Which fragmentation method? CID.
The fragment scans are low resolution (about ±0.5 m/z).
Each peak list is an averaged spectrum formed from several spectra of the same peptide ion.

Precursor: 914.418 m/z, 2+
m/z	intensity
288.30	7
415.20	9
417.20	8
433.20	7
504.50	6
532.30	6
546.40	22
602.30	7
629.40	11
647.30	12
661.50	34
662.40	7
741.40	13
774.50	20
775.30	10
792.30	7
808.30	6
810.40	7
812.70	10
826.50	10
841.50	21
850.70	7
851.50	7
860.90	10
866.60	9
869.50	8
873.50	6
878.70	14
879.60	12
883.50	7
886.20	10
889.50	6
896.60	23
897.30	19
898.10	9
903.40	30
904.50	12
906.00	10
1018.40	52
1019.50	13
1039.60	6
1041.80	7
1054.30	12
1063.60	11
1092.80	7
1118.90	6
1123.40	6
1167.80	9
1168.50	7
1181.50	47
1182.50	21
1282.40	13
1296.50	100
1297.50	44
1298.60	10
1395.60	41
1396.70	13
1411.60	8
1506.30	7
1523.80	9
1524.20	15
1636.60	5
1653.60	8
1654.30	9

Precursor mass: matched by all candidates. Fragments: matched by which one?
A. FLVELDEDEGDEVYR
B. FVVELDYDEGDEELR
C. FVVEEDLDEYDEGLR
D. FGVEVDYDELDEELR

D, peptide FGVEVDYDELDEELR.

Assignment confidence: 99%
Peak identities:
mz,ion
288.30,y2+
415.20,b4-H2O+
417.20,y3+
433.20,b4+
532.30,b5+
546.40,y4+
629.40,b6-H2O+
647.30,b6+
661.50,y5+
662.40,y5+ isotope
774.50,y6+
792.30,b7-H2O+
810.40,b7+
812.70,y13++
897.30,a8+
903.40,y7+
904.50,y7+ isotope
1018.40,y8+
1019.50,y8+ isotope
1054.30,b9+
1181.50,y9+
1182.50,y9+ isotope
1282.40,b11+
1296.50,y10+
1297.50,y10+ isotope
1395.60,y11+
1396.70,y11+ isotope
1411.60,b12+
1653.60,b14+